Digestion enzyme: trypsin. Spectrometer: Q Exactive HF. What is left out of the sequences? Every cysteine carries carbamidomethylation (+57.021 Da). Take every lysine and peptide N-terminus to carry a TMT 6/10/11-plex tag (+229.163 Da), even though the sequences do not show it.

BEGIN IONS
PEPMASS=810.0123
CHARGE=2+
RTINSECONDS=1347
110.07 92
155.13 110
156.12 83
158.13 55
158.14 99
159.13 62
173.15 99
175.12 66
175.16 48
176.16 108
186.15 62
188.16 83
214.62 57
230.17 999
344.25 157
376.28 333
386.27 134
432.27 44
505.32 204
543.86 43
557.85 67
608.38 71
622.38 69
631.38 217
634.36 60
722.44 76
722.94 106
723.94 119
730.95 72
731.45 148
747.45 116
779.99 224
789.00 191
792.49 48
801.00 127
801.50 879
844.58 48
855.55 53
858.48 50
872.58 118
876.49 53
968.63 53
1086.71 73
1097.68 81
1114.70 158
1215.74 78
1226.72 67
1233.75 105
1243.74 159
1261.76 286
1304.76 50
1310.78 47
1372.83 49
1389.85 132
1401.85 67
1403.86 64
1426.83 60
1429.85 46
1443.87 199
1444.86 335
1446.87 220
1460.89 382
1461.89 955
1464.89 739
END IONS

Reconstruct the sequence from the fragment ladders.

From precursor m/z 810.0123 and charge 2+, the neutral mass comes to 1618.010 Da.

For the y series, read from the C-terminus and start from water plus a proton (19.018):
y1 376.28: +357.26 = K(+229.16)
y2 505.32: +129.04 = E
y3 634.36: +129.04 = E
y4 747.45: +113.09 = L/I
y5 876.49: +129.04 = E
y6 1233.75: +357.26 = K(+229.16)
From the end of the y ladder to the whole peptide (MH+): 385.27 = R with the terminal +229.16

b ions: N-terminus first, starting mass one proton (1.007):
b1 386.27: +385.26 = R with the terminal +229.16
b3 872.58: +486.31 = a gap, perhaps E + K(+229.16)
b5 1114.70: +242.12 = a gap, perhaps E + L/I, or N + Q
b6 1243.74: +129.04 = E
MH+ minus water minus the last b ion: 357.27 = K(+229.16)

The matched sequence, RKELEEK, has a theoretical mass of 1618.002 Da. The steps do not tell L from I, so the letters chosen there are not shown by the ladders.

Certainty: secure, 99%
Matched peaks:
- whole tag, 230.17
- y1, 376.28
- b1, 386.27
- y2, 505.32
- b5++, 557.85
- y6-H2O++, 608.38
- b6++, 622.38
- y3, 634.36
- y4, 747.45
- precursor-H2O++, 801.00
- precursor-NH3++, 801.50
- a3, 844.58
- b3-NH3, 855.55
- y5-H2O, 858.48
- b3, 872.58
- y5, 876.49
- b4-NH3, 968.63
- a5, 1086.71
- b5-NH3, 1097.68
- b5, 1114.70
- y6-H2O, 1215.74
- b6-NH3, 1226.72
- y6, 1233.75
- b6, 1243.74